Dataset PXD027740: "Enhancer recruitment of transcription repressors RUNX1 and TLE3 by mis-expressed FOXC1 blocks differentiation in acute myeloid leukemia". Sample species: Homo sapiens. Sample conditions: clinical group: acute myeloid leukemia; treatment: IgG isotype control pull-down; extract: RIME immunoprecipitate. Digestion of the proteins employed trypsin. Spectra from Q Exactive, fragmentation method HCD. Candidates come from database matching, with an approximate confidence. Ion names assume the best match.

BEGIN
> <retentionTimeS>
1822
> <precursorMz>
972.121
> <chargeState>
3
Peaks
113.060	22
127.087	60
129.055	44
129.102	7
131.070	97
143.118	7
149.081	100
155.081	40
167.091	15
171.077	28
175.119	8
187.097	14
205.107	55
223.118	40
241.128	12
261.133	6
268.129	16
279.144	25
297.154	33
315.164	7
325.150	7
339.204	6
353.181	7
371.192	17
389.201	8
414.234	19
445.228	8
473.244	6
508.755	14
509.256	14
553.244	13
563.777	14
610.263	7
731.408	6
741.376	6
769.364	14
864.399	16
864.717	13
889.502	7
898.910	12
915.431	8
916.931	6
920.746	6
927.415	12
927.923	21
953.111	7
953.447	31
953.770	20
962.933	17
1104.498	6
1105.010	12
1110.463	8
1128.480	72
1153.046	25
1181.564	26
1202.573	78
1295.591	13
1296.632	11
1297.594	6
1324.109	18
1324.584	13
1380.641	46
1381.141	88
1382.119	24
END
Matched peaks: 127.09 (a2), 155.08 (b2), 175.12 (y1), 268.13 (b3), 297.15 (a4), 325.15 (b4), 339.20 (internal-LAGP), 473.24 (y5), 553.24 (b6), 610.26 (b7), 898.91 (y19++), 927.42 (y20++), 927.92 (y20++ iso1), 953.11 (y31+++), 953.45 (y11-H2O), 962.93 (y21++), 1104.50 (y24++), 1153.05 (y25++), 1181.56 (y26++), 1295.59 (y28++), 1324.11 (y29++), 1380.64 (y30++), 1381.14 (y30++ iso1)
Call: GPP[Oxidation]GPMGPP[Oxidation]GLAGPP[Oxidation]GESGREGAP[Oxidation]GAEGSPGR - unlikely, 35%